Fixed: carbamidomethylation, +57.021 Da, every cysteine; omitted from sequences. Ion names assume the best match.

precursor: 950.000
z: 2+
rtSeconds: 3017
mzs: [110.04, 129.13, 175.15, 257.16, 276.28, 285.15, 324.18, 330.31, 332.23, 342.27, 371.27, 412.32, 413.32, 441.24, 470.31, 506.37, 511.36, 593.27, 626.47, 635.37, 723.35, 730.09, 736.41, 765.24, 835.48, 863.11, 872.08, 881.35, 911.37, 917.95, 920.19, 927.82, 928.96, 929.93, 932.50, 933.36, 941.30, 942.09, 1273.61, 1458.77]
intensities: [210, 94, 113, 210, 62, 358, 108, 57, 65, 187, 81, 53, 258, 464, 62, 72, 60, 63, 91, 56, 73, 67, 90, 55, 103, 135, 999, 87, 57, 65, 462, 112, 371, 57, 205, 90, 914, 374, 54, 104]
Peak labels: 941.30: parent-18^2, 441.24: b4, 285.15: b2, 413.32: a4, 257.16: a2 or y2-18, 342.27: b3, 324.18: b3-18, 1458.77: y14, 835.48: y8 or b8-17, 129.13: y1-18, 736.41: y7, 881.35: y17^2, 506.37: y5, 730.09: y14^2, 332.23: y3, 635.37: y6, 1273.61: y12-17
Ranking:
1. HFGVPADKVIVTESSGQK (prob. 99%)
Chemical formula: C84H135N23O27 | Theoretical neutral mass: 1897.9898 Da | Matched intensity: 46% | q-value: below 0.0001 | From protein: 5' nucleotidase, deoxy (Pyrimidine), cytosolic type C protein (NT5C) (SPN3US_0248, G5DEZ1) | Position in protein: 103-120 | Organism: Salmonella phage | Observed mass: 1897.985 Da

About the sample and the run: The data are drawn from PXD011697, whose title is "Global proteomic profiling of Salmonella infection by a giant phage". In terms of species, the sample is from Salmonella phage SPN3US. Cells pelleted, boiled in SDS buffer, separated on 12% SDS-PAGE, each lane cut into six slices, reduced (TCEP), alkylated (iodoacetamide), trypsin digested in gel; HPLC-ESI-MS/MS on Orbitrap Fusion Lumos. Recorded for this sample: material: cells; medium: M9CA medium with glucose. Protein cleavage by trypsin. These spectra were measured on Orbitrap Fusion Lumos. Low-resolution MS/MS; allow 0.5 m/z on fragment masses.